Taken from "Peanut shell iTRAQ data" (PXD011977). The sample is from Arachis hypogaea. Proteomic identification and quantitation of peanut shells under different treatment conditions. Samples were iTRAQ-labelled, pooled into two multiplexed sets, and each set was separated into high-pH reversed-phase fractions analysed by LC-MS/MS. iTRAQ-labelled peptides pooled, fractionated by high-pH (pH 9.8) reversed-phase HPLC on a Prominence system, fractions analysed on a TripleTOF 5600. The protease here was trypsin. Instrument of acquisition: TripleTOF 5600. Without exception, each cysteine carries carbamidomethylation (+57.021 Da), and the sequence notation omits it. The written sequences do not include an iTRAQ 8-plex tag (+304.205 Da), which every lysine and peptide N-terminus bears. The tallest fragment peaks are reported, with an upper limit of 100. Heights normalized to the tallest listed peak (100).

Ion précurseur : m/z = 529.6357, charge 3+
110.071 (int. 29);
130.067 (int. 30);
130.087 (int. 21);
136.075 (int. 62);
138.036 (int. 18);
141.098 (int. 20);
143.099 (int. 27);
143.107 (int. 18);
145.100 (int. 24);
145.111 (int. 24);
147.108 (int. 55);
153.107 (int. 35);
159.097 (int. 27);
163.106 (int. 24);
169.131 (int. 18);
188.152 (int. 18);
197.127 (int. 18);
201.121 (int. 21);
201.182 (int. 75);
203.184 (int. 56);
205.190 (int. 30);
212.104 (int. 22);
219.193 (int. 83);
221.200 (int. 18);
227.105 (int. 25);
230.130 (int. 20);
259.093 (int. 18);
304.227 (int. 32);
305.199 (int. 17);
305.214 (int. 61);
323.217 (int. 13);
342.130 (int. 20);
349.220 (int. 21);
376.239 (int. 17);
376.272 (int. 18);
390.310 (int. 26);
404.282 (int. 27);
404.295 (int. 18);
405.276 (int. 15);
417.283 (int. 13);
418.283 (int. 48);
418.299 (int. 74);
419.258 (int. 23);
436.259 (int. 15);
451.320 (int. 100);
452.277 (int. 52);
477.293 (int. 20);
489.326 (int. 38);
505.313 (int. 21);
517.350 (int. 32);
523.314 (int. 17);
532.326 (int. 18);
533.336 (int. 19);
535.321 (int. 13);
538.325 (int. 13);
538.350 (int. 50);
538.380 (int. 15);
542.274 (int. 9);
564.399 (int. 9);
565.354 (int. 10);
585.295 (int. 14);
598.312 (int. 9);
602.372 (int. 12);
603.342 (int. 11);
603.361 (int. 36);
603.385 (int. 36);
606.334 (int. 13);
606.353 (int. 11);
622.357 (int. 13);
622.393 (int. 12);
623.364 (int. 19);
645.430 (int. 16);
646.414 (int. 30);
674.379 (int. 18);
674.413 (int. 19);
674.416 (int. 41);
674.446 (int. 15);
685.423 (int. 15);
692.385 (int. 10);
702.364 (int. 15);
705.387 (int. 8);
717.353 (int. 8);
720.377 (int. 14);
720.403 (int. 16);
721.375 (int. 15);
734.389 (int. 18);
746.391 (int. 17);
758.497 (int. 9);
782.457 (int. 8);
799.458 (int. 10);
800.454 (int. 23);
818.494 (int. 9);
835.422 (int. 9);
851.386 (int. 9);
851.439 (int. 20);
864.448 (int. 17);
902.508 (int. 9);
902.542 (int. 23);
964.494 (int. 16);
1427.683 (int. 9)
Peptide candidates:
#1 IANALDFSK (confidence 0.99)
Formula: C58[13C]14H119N17[15N]2O20
Monoisotopic mass: 1585.9289 Da
Precursor error: -27.5 ppm
Intensity explained: 18%
Cleavages seen: 8 of 8
Precursor neutral mass: 1585.885 Da
Peak annotations: 305.214 -> whole tag; 418.299 -> b1; 451.320 -> y1; 489.326 -> b2; 538.350 -> y2; 603.385 -> b3; 674.413 -> b4; 685.423 -> y3; 800.454 -> y4; 902.508 -> b6